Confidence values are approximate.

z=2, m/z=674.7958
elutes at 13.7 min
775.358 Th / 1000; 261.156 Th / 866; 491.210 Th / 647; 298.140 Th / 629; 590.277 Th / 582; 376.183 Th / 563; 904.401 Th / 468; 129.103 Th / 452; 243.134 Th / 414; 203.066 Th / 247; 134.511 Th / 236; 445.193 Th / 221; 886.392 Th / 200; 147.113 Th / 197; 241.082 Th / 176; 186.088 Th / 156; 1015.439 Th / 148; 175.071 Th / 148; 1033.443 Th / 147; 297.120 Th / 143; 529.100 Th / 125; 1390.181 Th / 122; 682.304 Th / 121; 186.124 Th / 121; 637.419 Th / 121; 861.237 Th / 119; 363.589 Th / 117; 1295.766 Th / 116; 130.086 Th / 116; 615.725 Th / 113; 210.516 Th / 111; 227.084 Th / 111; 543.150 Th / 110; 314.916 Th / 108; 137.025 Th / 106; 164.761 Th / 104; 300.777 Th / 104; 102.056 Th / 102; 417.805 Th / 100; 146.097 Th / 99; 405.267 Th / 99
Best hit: DSLEEGQVDDGGK
Assignment confidence: 99%
Elemental formula: C53H85N15O26 | Monoisotopic mass: 1347.5790 Da | Intensity explained: 74% | Backbone bonds with an ion: 9 of 12 | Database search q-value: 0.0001 | From protein: Transmembrane and coiled-coil domains protein 1 (Tmcc1, Q69ZZ6) | Position in protein: 387-399 | Residues the ladder does not order: D1-S2, G6-Q7
Annotated peaks: 102.056 (immonium E), 129.103 (y1-H2O), 130.086 (y1-NH3), 147.113 (y1), 175.071 (a2), 186.088 (int(GQ)), 186.124 (y2-H2O), 203.066 (b2), 243.134 (int(LE)), 261.156 (y3), 298.140 (b3-H2O), 376.183 (y4), 445.193 (b4), 491.210 (y5), 590.277 (y6), 775.358 (y8), 886.392 (y9-H2O), 904.401 (y9), 1015.439 (y10-H2O), 1033.443 (y10)

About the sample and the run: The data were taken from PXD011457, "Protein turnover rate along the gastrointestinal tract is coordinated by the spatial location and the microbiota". Source organism: Mus musculus. Sample details: fraction: SAX fraction pH 3. Proteolysis: trypsin. Fragmentation | HCD.